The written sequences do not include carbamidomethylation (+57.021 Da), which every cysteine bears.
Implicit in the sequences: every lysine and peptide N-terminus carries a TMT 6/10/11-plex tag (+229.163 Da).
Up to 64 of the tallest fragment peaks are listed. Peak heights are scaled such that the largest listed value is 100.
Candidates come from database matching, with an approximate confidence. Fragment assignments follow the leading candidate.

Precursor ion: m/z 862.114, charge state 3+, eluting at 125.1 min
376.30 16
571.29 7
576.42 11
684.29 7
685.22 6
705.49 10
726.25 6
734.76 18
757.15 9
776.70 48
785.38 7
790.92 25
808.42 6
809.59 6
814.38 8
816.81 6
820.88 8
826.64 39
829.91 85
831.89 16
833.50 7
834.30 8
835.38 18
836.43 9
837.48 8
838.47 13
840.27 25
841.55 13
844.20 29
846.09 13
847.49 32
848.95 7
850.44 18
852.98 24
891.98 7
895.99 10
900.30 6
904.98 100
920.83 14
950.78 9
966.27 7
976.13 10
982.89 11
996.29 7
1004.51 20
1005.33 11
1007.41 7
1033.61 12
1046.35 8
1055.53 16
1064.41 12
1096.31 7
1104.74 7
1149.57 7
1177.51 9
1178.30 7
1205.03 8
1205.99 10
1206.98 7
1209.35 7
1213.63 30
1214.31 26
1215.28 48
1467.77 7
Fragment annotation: 376.30 [y1]; 571.29 [b4]; 576.42 [y3]; 684.29 [b5]; 705.49 [y4]; 734.76 [y11++]; 776.70 [y5]; 785.38 [b6]; 790.92 [b13++]; 814.38 [y12++]; 838.47 [b7-H2O or b14-H2O++]; 847.49 [b14++]; 895.99 [b15-H2O++]; 900.30 [y14++]; 904.98 [b15++]; 950.78 [y15++]; 1004.51 [y7]; 1005.33 [y7 isotope]; 1007.41 [y16++]; 1055.53 [b18++ or y17-H2O++]; 1064.41 [y17++]; 1149.57 [y19++]; 1467.77 [y11]
Proposed peptide: GGINLTATCPQSELDAETVK, carrying a sodium ion in place of a proton (+21.982 Da) at an undetermined site
Reliability: 0.90
Lower-ranked matches: n/a
Source protein: Developmentally-regulated GTP-binding protein 1 (DRG1, Q9Y295)
Residues: 187-206
Organism: Homo sapiens
Observed mass: 2583.320 Da

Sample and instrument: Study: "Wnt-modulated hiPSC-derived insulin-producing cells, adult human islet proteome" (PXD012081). Taxon: Homo sapiens. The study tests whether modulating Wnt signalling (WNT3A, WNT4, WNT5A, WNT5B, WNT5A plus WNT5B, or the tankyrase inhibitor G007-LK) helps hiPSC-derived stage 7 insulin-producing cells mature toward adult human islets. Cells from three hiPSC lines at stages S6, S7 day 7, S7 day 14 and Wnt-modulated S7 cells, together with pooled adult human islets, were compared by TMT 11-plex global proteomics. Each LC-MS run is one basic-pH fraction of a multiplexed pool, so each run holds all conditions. The sample: run type: fraction series; material: hiPSC-derived pancreatic endocrine cells and adult pancreatic islets (mixed in TMT pool); extract: basic pH reversed-phase peptide fraction. Enzyme: trypsin. Which instrument and fragmentation? Orbitrap Fusion and CID. Fragment masses are of low resolution, good to about 0.5 m/z.